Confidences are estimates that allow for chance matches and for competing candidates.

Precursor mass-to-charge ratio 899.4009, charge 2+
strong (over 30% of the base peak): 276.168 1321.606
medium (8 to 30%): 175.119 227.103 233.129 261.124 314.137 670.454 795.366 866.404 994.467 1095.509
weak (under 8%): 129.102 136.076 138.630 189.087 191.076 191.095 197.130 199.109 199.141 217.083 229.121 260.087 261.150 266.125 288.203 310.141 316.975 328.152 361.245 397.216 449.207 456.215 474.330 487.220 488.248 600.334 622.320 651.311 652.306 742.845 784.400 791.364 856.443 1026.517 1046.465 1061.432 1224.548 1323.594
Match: SEPYPETQAGSYPDTR
Estimated confidence: almost certain, 99%
Next best: none in contention
Chemical formula: C77H112N20O30; Calculated mass: 1796.7853 Da; Precursor error: +1.1 ppm; Cleavages seen: 12 of 15; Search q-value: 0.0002; Protein match: 3-(3-hydroxy-phenyl)propionate/3-hydroxycinnamic acid hydroxylase (mhpA, A0ABY3YZ16); Protein positions: 615-630; Organism: Streptomyces rimosus; Observed mass: 1796.787 Da
Annotation: y12 (1321.61), y2 (276.17), PY-CO internal (233.13), y10 (1095.51), y1 (175.12), y8 (866.40), y7 (795.37), PY internal (261.12), EP internal (227.10), b3 (314.14), y9 (994.47), y12-H2O++ (652.31), PET internal (328.15), y11 (1224.55), PET-H2O internal (310.14), y4 (488.25), b2 (217.08), y14++ (791.36), y5 (651.31), EP-CO internal (199.11), immonium Y (136.08), a2 (189.09), y13++ (742.85), EPYP internal (487.22)

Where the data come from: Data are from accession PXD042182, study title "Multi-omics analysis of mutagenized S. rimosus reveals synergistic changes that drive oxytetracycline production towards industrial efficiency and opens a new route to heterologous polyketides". This one is from Streptomyces rimosus subsp. rimosus. Sample conditions: material: cells. The sample was digested using trypsin. Run on Q Exactive HF. Note that fragments of known charge are reported as if singly charged.